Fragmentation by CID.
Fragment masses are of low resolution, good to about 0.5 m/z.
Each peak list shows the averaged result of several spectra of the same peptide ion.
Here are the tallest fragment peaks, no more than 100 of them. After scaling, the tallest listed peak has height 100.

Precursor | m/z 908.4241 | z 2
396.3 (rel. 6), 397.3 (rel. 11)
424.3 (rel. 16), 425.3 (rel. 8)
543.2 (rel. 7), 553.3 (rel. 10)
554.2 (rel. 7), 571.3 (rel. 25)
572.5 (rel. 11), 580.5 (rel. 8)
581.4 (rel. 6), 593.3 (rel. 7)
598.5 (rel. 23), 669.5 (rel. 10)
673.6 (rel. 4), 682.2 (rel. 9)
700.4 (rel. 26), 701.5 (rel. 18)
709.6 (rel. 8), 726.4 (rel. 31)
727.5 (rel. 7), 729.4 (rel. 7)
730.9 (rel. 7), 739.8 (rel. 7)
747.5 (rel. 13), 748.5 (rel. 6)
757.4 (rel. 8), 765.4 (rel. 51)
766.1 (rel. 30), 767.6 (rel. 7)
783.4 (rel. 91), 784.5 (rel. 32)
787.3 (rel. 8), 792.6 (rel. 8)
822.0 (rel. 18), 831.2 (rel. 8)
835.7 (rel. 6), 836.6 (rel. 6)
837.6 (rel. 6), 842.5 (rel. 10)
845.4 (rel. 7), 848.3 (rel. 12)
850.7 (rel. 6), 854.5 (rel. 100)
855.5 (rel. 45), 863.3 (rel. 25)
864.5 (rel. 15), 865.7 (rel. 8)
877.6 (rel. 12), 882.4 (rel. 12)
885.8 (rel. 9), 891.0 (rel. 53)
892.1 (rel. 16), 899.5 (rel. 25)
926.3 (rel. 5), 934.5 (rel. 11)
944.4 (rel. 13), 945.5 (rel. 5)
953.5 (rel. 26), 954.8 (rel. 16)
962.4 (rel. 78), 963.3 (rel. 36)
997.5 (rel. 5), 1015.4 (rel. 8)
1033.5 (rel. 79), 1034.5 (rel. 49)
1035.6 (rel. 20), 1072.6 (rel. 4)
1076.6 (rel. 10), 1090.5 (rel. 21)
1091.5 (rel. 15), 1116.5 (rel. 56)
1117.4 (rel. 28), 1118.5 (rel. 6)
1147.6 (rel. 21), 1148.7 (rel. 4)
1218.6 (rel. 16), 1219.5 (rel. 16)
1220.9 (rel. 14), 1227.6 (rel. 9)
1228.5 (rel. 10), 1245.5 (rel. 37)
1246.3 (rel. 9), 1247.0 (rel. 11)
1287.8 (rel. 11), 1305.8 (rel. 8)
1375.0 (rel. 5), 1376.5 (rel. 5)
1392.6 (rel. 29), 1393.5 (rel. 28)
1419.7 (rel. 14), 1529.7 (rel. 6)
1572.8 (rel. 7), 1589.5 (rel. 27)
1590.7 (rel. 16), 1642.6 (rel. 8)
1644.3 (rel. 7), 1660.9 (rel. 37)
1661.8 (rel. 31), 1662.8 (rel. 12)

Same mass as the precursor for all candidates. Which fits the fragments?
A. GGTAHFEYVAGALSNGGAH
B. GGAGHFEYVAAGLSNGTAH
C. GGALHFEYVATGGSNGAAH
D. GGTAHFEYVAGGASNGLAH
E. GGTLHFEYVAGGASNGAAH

The answer is GGTAHFEYVAGGASNGLAH, option D. Matched b and y ions stand at 20 for A, 7 for B, 5 for C, 26 for D and 4 for E.

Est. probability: 99%
Fragment assignments:
y4 397.3
y6 598.5
y7 669.5
y8 726.4
y9 783.4
y10 854.5
y11 953.5
y12 1116.5
y13 1245.5
y14 1392.6
y15 1529.7
y15(2+) 765.4
b5 424.3
b6 571.3
b7 700.4
b8 863.3
b9 962.4
b10 1033.5
b11 1090.5
b12 1147.6
b13 1218.6
b14 1305.8
b15 1419.7
b18 1660.9
y10-H2O 836.6
y13-H2O 1227.6
y13-NH3 1228.5
b6-H2O 553.3
b7-H2O 682.2
b8-H2O 845.4
b9-H2O 944.4
b10-H2O 1015.4
b11-H2O 1072.6
b17-NH3 1572.8
a5 396.3
a6 543.2
p-H2O(2+) 899.5
y8 isotope 727.5
y9 isotope 784.5
y10 isotope 855.5
b9-H2O isotope 945.5
b9 isotope 963.3
b10 isotope 1034.5
b11 isotope 1091.5
y12 isotope 1117.4
b12 isotope 1148.7
y13 isotope 1246.3
y14 isotope 1393.5
b18 isotope 1661.8